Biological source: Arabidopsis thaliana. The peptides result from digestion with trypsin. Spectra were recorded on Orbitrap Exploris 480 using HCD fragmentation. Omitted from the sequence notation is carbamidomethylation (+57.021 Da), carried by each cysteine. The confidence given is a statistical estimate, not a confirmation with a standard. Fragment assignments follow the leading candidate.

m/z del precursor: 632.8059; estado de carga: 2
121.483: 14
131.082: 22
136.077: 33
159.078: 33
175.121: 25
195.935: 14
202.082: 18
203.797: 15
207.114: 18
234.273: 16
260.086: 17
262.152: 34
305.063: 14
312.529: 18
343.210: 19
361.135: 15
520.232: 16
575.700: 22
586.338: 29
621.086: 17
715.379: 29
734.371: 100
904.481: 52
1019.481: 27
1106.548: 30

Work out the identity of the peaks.
175.121 -> y1+ +R | 262.152 -> y2+ +S | 520.232 -> y4+ +EE | 734.371 -> y6+ +TL | 904.481 -> y8+ +GL | 1019.481 -> y9+ +D | 1106.548 -> y10+ +S | 159.078 -> b2+ +TG | 361.135 -> b4+ +SD | 131.082 -> a2+

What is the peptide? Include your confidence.
  TGSDGLTLEESR, firm, 99%

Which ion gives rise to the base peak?
The peak at m/z 734.371 is assigned to y6+, which represents the last 6 residues (TLEESR), charge 1+.

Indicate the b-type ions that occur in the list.
b2 and b4.

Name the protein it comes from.
AT4g22740/T12H17_130 (At4g22740, Q940N4), residues 230 to 241 (other genes whose proteins hold it: 3).

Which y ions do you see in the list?
y1, y2, y4, y6, y8, y9 and y10.